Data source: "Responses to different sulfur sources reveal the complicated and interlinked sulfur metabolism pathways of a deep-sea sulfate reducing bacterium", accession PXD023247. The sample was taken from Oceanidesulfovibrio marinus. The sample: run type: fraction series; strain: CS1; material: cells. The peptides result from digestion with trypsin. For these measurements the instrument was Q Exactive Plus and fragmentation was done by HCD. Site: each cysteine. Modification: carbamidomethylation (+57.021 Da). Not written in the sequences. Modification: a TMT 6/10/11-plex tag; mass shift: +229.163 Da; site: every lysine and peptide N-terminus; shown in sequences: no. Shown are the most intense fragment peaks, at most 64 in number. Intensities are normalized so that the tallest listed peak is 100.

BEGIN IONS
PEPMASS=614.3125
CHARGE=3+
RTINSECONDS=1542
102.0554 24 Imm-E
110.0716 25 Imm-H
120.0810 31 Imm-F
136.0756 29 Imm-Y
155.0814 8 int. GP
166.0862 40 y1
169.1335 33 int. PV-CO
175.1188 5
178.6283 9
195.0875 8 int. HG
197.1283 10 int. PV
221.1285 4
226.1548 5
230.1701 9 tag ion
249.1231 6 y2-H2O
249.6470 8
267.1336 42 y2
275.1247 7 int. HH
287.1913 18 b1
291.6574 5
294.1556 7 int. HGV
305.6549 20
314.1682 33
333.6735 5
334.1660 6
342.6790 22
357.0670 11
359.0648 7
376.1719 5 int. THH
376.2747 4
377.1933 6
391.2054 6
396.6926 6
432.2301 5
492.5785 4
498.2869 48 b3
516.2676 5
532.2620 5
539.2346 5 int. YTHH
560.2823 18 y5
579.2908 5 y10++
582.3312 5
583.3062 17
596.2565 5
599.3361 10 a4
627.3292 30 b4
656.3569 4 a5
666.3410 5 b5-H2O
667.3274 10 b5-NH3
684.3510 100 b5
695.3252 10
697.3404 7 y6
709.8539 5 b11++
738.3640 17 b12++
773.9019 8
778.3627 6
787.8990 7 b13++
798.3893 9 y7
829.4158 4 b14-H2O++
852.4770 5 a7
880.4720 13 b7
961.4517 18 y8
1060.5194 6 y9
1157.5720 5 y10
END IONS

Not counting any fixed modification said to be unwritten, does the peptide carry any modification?
No, none to report.

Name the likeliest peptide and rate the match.
GPNEGPVYTHHGVTF, probability 99%

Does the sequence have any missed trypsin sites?
No missed sites.

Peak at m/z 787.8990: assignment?
The peak at m/z 787.8990 belongs to b13++, i.e. the first 13 residues (GPNEGPVYTHHGV), charge 2+.

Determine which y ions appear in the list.
y1, y2, y5, y6, y7, y8, y9 and y10.